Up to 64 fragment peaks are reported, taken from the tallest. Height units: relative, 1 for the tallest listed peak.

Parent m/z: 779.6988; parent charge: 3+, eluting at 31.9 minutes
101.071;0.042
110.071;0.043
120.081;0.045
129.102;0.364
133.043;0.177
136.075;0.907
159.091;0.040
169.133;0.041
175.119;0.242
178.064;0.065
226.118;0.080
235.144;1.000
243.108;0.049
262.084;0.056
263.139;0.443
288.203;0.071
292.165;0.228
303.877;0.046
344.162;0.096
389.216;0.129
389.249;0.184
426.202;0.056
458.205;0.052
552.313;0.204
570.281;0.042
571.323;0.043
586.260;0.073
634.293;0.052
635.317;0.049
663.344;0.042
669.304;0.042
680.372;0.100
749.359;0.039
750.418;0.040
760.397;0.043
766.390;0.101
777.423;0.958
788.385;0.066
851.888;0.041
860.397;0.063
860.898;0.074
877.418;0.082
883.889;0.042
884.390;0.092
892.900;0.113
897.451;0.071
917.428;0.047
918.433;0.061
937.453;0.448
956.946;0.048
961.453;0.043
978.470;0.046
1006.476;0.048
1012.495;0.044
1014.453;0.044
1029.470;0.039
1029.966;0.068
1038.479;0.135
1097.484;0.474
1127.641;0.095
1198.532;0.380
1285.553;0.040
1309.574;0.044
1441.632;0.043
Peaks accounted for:
| m/z | ion |
|---|---|
| 175.119 | y1 +R |
| 288.203 | y2 +I |
| 389.249 | y3 +T |
| 552.313 | y4 +Y |
| 680.372 | y5 +Q |
| 777.423 | y6 +P |
| 389.216 | y6 2+ |
| 937.453 | y7 +C[+57.0215] |
| 1097.484 | y8 +C[+57.0215] |
| 1198.532 | y9 +T |
| 263.139 | b2 +YV |
| 426.202 | b3 +Y |
| 750.418 | b6 +KPV |
| 897.451 | b7 +M[+15.9949] |
| 570.281 | b9 2+ +NQ |
| 663.344 | y5-NH3 |
| 760.397 | y6-NH3 |
| 1309.574 | y10-NH3 |
| 883.889 | y14-NH3 2+ |
| 1029.470 | y16-NH3 2+ |
| 884.390 | b14-H2O 2+ |
| 235.144 | a2 |
| 226.118 | internal PQ |
| 243.108 | internal NQ |
| 262.084 | internal M[+15.9949]N |
| 292.165 | internal YK |
| 344.162 | internal PVM[+15.9949] |
| 458.205 | internal PVM[+15.9949]N |
| 101.071 | immonium Q |
| 133.043 | immonium C(cam) |
| 136.075 | immonium Y |
| 1029.966 | y16-NH3 2+ iso1 |
Possible identities:
1) YVYKPVM[+15.9949]NQTC[+57.0215]C[+57.0215]PQYTIR - secure
Elemental formula: C102H157N27O30S3
Calculated mass: 2336.0752 Da
Error: -0.3 ppm
Intensity explained: 76%
Bonds covered: 13 of 17
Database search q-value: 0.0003
Residues the ladder does not order: Y1-V2, K4-V6, N8-Q9

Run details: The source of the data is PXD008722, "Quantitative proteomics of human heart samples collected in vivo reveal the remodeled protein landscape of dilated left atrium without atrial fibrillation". The material is from Homo sapiens. Conditions of this sample: material: right atrium biopsy; clinical group: mitral valve regurgitation; fraction: 1. Peptides were produced with trypsin as the protease. Fragment spectra were generated by HCD and measured on Q Exactive.